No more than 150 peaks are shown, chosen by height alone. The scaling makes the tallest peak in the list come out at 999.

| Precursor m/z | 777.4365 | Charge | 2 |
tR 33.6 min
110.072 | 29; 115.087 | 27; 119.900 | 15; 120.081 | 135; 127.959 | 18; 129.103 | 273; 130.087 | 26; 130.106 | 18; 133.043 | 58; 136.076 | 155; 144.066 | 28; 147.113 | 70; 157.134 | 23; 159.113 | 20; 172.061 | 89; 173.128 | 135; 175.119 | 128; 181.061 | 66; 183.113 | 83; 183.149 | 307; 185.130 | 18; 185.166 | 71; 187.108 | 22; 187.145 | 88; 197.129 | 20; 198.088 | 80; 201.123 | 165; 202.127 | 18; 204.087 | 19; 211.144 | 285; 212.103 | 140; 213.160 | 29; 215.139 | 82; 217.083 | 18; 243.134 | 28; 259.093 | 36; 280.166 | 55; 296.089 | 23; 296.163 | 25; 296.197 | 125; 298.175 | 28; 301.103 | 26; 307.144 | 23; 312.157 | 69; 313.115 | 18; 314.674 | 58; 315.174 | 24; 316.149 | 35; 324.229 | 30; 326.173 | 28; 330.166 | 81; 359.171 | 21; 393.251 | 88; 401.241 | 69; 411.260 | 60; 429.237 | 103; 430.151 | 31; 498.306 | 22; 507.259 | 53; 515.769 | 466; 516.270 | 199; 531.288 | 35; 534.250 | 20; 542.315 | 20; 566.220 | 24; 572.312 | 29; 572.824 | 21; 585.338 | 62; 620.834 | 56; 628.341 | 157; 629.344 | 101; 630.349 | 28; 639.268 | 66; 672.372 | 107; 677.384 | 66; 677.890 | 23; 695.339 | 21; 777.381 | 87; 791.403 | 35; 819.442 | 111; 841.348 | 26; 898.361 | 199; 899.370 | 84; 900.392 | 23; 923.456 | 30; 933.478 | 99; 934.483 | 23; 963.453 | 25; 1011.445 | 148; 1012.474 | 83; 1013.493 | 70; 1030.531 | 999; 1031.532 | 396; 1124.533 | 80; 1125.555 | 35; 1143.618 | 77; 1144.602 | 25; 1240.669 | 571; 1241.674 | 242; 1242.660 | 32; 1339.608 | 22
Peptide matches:
1. ISLPLPNFSSLN(-nh3)LR - 0.70
Fragment ions: 120.081 immonium F, 173.128 a2, 175.119 y1, 183.113 b2-18, 183.149 LP-28 internal, 201.123 b2, 202.127 b2 M+1, 211.144 LP internal, 212.103 PN internal, 280.166 SLP-18 internal, 296.197 b3-18, 298.175 SLP internal, 324.229 LPL internal, 359.171 PNF internal, 393.251 b4-18, 411.260 b4, 498.306 y4, 507.259 y9-17^2+, 515.769 y9^2+, 516.270 y9^2+ M+1, 572.312 y10^2+, 585.338 y5, 620.834 y11^2+, 672.372 y6, 677.384 y12^2+, 677.890 y12^2+ M+1, 819.442 y7, 933.478 y8, 934.483 y8 M+1, 1030.531 y9, 1031.532 y9 M+1, 1143.618 y10, 1240.669 y11, 1241.674 y11 M+1

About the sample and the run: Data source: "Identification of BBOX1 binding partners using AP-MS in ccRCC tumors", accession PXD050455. Organism of origin: Homo sapiens. Sample details: material: cell-derived xenograft tumor; extract: HA-agarose immunoprecipitate, tryptic digest. Protein digestion was performed with trypsin. Spectra were recorded on Q Exactive HF using HCD fragmentation.